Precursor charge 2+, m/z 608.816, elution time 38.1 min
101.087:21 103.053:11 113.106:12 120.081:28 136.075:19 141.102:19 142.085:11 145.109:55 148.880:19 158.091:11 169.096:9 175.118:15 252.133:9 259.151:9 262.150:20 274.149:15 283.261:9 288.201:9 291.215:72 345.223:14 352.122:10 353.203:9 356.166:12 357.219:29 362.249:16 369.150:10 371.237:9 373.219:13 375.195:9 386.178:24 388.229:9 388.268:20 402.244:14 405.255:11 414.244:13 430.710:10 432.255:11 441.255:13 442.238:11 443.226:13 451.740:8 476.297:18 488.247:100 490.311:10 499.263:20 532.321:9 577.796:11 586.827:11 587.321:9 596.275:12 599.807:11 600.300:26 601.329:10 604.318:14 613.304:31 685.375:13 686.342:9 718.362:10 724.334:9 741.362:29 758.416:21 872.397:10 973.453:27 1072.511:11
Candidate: [iTRAQ4plex]-VTMQNLND[Dehydrated]R [90%]
Formula: C47[13C]3H85N16[15N]O16S
Matched intensity: 30%
Ions assigned:
cleaved tag: 145.109
y5: 613.304
y6: 741.362
y8: 973.453
p-NH3(2+): 600.300
y3: 386.178
y4: 499.263
y1: 175.118
b2: 345.223
b4: 604.318
y5-NH3: 596.275
p-H2O(2+): 599.807
y1-NH3: 158.091
y7: 872.397
b5: 718.362
y3-NH3: 369.150
y6-NH3: 724.334

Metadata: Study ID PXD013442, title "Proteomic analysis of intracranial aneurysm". The biological material was derived from Homo sapiens. Experimental condition: material: brain vessel tissue; groups in itraq mix: control and three intracranial aneurysm subgroups (pooled). Proteins were proteolysed with trypsin. Precursors were fragmented using HCD; instrument: LTQ Orbitrap.